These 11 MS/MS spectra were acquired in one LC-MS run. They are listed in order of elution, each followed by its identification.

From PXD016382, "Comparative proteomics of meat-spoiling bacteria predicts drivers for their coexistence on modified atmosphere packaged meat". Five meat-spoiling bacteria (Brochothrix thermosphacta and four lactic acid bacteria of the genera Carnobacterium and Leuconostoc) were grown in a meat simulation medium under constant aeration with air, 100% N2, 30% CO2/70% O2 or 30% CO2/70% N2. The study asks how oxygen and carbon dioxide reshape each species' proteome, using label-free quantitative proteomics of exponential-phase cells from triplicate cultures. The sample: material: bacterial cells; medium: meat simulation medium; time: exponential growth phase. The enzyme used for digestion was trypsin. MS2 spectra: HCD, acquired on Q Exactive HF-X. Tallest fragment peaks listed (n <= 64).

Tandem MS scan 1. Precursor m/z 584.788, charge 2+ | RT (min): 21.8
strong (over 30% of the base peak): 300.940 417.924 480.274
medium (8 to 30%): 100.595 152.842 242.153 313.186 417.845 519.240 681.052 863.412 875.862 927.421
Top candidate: IQANM(ox)DPAHR
Match confidence: 90%
Peak assignments:
y4: 480.27
y8-CH4SO: 863.41
b2: 242.15
y8: 927.42
y9-H2O 2+: 519.24
b3: 313.19

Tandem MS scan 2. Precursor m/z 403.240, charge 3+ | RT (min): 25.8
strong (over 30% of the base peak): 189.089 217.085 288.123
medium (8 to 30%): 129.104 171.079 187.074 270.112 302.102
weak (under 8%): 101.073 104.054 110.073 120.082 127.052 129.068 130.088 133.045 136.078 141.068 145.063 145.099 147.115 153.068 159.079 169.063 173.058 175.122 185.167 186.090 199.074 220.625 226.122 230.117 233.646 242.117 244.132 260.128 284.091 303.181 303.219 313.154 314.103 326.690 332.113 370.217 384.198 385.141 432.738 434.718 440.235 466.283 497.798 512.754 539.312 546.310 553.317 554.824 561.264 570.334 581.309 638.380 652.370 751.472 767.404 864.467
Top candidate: VNDKIVVHGAR
Match confidence: 90%
Peak assignments:
y6: 638.38
y1: 175.12
y4: 440.24
y3: 303.18
y5: 539.31
y10 3+: 370.22
y4 2+: 220.63
y7: 751.47
Imm-H: 110.07
b6-NH3: 652.37
y10 2+: 554.82
y10-NH3 2+: 546.31
y9 2+: 497.80
b5: 570.33
b6-NH3 2+: 326.69

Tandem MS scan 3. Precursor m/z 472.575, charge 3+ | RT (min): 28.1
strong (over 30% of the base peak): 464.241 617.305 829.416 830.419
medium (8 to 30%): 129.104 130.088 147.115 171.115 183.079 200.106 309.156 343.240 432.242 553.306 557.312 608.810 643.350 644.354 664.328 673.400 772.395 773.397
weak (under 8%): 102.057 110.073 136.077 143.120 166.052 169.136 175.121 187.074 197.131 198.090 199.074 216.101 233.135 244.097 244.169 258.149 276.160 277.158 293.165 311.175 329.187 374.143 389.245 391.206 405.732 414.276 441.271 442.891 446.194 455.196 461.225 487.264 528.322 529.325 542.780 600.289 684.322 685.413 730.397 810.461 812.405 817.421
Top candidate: AQNEYHGQVLEK
Match confidence: 99%
Peak assignments:
y1-H2O: 129.10
y1: 147.12
y10 2+: 608.81
y11-NH3 2+: 664.33
y1-NH3: 130.09
y6: 673.40
b2-NH3: 183.08
b2: 200.11
Imm-H: 110.07
y8 2+: 487.26
Imm-E: 102.06
y2-H2O: 258.15
y7: 810.46
y7 2+: 405.73
Imm-Y: 136.08
y2: 276.16
y9-H2O 2+: 542.78
y3: 389.25
Probably co-isolated: IGEDNAPVK [z=2] - b2 171.12, y3 343.24, y4 414.28, y5 528.32, y6 643.35, y7 772.40, y8 829.42

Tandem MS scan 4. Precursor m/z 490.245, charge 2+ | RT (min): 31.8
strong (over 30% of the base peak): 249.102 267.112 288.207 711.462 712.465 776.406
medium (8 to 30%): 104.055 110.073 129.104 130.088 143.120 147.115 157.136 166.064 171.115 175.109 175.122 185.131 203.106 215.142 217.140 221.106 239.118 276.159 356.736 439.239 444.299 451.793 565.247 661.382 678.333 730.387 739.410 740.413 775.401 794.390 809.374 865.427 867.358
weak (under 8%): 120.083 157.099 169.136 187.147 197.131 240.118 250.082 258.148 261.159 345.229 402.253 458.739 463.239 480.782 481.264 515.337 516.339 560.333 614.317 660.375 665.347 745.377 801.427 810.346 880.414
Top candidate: VAMIQM(ox)DR
Match confidence: 90%
Peak assignments:
b2: 171.12
y4: 565.25
a2: 143.12
y1: 175.12
y5: 678.33
Imm-M: 104.06
y6: 809.37
y6-CH4SO: 745.38
y7: 880.41
Probably co-isolated: TTDTDVGLR [z=2] - b2 203.11, y2 288.21, y3 345.23, y4 444.30, y6 660.38, y7 775.40

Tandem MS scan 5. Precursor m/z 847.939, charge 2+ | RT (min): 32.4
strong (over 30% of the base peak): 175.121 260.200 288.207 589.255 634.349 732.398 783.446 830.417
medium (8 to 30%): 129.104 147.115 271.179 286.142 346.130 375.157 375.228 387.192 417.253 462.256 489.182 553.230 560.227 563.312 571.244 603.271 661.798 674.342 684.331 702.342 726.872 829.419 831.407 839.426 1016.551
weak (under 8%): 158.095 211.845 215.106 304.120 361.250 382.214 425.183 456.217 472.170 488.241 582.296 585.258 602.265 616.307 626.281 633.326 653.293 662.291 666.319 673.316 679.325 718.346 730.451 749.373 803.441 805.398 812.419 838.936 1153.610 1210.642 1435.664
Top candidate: LENQGHGNDGTQALIK
Match confidence: 90%
Peak assignments:
y2: 260.20
y1: 147.12
y14 2+: 726.87
b13 2+: 661.80
precursor-NH3 2+: 839.43
y10: 1016.55
y1-H2O: 129.10
precursor-H2O 2+: 838.94
b6-NH3: 662.29
y12: 1210.64
b14: 1435.66
y11: 1153.61
y7: 730.45
b6: 679.33
b14 2+: 718.35
b12 2+: 626.28

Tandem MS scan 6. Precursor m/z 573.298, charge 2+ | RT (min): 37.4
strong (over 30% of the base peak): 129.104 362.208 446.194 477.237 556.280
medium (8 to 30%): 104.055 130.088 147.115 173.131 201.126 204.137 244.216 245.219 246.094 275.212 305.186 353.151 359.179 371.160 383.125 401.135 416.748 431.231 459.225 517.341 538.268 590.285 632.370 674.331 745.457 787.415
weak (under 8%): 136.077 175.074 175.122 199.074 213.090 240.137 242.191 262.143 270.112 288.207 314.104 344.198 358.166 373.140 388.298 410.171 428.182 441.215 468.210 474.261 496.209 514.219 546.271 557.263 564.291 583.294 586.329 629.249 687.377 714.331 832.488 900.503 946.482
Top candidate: (pyro)-QSDSLDELKK
Match confidence: 99%
Peak assignments:
y1-H2O: 129.10
y5: 632.37
y1: 147.12
b4: 401.14
y7 2+: 416.75
b4-H2O: 383.13
y6: 745.46
y1-NH3: 130.09
y4: 517.34
y2: 275.21
precursor-H2O 2+: 564.29
y7: 832.49
b5-H2O: 496.21
y3: 388.30
a4: 373.14
b3: 314.10
int LDE: 358.17
b2: 199.07
b5: 514.22
y8 2+: 474.26
b6: 629.25

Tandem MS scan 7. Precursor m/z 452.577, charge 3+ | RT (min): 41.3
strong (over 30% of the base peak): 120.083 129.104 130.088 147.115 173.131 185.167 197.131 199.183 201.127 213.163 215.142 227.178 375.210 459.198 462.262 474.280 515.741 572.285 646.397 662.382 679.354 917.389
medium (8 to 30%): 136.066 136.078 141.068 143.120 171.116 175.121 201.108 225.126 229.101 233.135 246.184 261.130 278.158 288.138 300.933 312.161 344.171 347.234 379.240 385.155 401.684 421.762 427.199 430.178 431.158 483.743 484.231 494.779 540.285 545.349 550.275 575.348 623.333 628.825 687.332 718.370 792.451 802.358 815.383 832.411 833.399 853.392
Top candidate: VLLIDDHEM(ox)VR
Match confidence: 99%
Peak assignments:
a2: 185.17
y9 2+: 572.29
y8 2+: 515.74
b2: 213.16
y7 2+: 459.20
y7: 917.39
y9-CH4SO 2+: 540.29
y1: 175.12
y7-CH4SO: 853.39
y8-CH4SO 2+: 483.74
y6 2+: 401.68
y5 2+: 344.17
y10 2+: 628.83
y7-CH4SO 2+: 427.20
y4: 550.28
y5: 687.33
y5-CH4SO: 623.33
y6: 802.36

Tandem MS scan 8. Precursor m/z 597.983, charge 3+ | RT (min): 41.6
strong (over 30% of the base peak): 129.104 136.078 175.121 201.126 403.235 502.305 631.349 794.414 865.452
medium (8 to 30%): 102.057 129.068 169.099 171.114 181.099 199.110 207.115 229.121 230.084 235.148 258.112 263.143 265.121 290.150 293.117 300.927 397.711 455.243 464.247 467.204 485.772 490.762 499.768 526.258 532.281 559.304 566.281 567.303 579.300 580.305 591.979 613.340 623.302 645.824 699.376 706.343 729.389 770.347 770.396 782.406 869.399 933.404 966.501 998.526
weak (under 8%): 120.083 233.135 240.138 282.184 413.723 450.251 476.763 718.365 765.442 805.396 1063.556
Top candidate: DLKKDEPTAYEVLDR
Match confidence: 99%
Peak assignments:
y5: 631.35
y6: 794.41
y4: 502.31
a2: 201.13
Imm-Y: 136.08
y7: 865.45
y3: 403.24
y1: 175.12
b2: 229.12
precursor-H2O 3+: 591.98
b6: 729.39
b9 2+: 499.77
int YE: 293.12
b9: 998.53
y2: 290.15
y8: 966.50
b8 2+: 464.25
y5-H2O: 613.34
y9 2+: 532.28
y6 2+: 397.71
int YE-CO: 265.12
int PT-H2O: 181.10
b9-H2O 2+: 490.76
b11 2+: 645.82
int PT: 199.11
Imm-E: 102.06
b8-H2O 2+: 455.24
int PT-CO: 171.11
b7 2+: 413.72
y12 2+: 718.37
y9: 1063.56
Probably co-isolated: VYYM(ox)GPM(ox)FR [z=2] - b2 263.14, y4 566.28, y5 623.30, y6 770.35, y7 933.40

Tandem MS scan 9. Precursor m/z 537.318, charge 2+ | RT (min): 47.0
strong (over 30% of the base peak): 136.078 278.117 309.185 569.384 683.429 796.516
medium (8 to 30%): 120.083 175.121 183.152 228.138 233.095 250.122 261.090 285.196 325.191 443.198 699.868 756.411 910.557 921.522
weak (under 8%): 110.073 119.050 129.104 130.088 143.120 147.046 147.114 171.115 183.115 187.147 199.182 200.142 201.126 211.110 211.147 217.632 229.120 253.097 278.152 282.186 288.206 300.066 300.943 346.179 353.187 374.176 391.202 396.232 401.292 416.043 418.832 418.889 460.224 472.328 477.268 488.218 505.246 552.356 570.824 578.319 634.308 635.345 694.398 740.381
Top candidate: YNLNPALIR
Match confidence: 99%
Peak assignments:
y5: 569.38
Imm-Y: 136.08
b2: 278.12
y6: 683.43
y7: 796.52
b2-NH3: 261.09
y5 2+: 285.20
y8: 910.56
y1: 175.12
int LNP: 325.19
int NL: 228.14
a2: 250.12
int NL-CO: 200.14
b3: 391.20
y2: 288.21
y5-NH3: 552.36
y4: 472.33
y3: 401.29
b4-NH3: 488.22
int PAL: 282.19
b3-NH3: 374.18
b4: 505.25
int LNPA: 396.23

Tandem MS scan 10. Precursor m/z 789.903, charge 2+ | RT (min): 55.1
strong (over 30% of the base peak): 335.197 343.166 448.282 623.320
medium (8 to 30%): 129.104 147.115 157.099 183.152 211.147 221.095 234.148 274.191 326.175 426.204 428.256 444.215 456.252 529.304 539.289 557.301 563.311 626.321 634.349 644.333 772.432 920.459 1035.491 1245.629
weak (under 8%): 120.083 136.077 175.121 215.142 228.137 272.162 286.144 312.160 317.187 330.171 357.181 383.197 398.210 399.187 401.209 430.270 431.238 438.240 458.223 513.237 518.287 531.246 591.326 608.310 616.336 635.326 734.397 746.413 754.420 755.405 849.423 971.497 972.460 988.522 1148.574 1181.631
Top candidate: YGLPIDADVVM(ox)DVR
Match confidence: 99%
Peak assignments:
y11 2+: 623.32
y9: 1035.49
y2: 274.19
y11: 1245.63
b2: 221.10
y8: 920.46
y7: 849.42
y9-CH4SO: 971.50
Imm-Y: 136.08
y11-CH4SO: 1181.63
y1: 175.12
y5: 635.33
y10: 1148.57
y6: 734.40
b4: 431.24

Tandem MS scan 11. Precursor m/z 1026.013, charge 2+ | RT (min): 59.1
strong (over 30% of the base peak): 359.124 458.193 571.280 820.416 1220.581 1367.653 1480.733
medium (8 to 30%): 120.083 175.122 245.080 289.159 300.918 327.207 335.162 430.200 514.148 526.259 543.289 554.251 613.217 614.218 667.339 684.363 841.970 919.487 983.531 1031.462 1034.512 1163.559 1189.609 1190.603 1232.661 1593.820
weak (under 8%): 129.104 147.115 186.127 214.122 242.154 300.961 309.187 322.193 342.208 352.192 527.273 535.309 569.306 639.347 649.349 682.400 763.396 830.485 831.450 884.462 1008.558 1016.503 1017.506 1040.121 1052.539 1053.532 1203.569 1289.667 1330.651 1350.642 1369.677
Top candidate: DENVLIFGEDVGNNGGVFR
Match confidence: 99%
Peak assignments:
y13: 1367.65
b4: 458.19
y12: 1220.58
b3: 359.12
b5: 571.28
y8: 820.42
y14: 1480.73
a4: 430.20
y15: 1593.82
b6: 684.36
y9: 919.49
y10: 1034.51
b5-NH3: 554.25
b2: 245.08
int NVL: 327.21
y11: 1163.56
y1: 175.12
b6-NH3: 667.34
Imm-F: 120.08
int NV: 214.12
int NV-CO: 186.13
y6: 649.35
y2: 322.19
b9: 1017.51
y5: 535.31
y7: 763.40
y10-H2O: 1016.50